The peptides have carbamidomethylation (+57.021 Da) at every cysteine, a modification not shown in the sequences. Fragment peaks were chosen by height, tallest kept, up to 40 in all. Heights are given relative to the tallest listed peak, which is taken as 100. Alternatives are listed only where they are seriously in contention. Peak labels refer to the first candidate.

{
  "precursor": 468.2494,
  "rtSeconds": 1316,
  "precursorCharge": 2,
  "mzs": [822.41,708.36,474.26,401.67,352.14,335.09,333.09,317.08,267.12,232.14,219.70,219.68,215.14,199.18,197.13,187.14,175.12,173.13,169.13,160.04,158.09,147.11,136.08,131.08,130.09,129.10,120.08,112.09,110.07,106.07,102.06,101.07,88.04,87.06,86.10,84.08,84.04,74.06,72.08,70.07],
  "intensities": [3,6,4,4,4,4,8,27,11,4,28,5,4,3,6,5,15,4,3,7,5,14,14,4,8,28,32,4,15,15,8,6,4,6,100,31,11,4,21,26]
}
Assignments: 175.12 [y1 +R] | 232.14 [y2 +G] | 474.26 [y4 +IE] | 708.36 [y6 +SF] | 822.41 [y7 +N] | 158.09 [y1-NH3] | 84.04 [imm E-H2O] | 86.10 [imm L/I] | 87.06 [imm N] | 102.06 [imm E] | 112.09 [imm R-NH3] | 120.08 [imm F]
Best match: INSFIEGR
Confidence: 0.98
Modifications: none
Chemical formula: C41H66N12O13
Calculated monoisotopic mass: 934.4872 Da
Precursor error: -3.2 ppm
Intensity explained: 39%
Backbone bonds with an ion: 5 of 7
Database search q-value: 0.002
From protein: Uncharacterized protein (PF3D7_1324100, Q8IE76)
Species: Plasmodium falciparum

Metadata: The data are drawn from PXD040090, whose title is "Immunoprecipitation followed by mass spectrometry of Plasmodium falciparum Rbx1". The biological source of the sample is Plasmodium falciparum 3D7. Peptides were produced with trypsin as the protease. MS instrument: Q Exactive HF | fragmentation: HCD.